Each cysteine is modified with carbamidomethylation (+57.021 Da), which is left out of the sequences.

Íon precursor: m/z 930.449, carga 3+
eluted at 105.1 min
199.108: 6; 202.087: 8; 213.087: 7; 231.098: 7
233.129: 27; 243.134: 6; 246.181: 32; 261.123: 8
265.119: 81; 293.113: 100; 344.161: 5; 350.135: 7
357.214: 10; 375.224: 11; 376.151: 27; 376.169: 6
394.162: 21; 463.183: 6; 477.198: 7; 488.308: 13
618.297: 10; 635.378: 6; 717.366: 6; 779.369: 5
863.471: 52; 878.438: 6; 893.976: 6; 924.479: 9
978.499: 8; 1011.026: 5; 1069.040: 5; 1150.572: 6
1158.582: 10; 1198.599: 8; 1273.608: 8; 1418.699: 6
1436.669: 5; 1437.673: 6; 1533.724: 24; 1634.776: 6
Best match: YETPYDSFPVRLDLDDPMFLEVK (strong, 90%)
Formula: C129H189N27O40S
Monoisotopic mass: 2788.3306 Da
Cleavages seen: 10 of 22
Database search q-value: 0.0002
Precursor neutral mass: 2788.325 Da
Fragment matches: [(246.18, "y2"), (375.22, "y3"), (488.31, "y4"), (635.38, "y5"), (863.47, "y7"), (978.50, "y8"), (893.98, "y15^2"), (1011.03, "y17^2"), (1198.60, "y20^2"), (293.11, "b2"), (394.16, "b3"), (357.21, "y3-18"), (376.15, "b3-18"), (265.12, "a2"), (199.11, "TP internal"), (213.09, "DP internal"), (231.10, "ET internal"), (233.13, "PY-28 internal"), (243.13, "LE internal"), (261.12, "PY internal"), (350.14, "DSF internal"), (376.17, "PMF internal"), (463.18, "PYDS internal"), (477.20, "TPYD internal"), (618.30, "PMFLE internal"), (717.37, "PMFLEV internal")]

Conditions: Proteins were cut into peptides with trypsin. Source instrument: Q Exactive.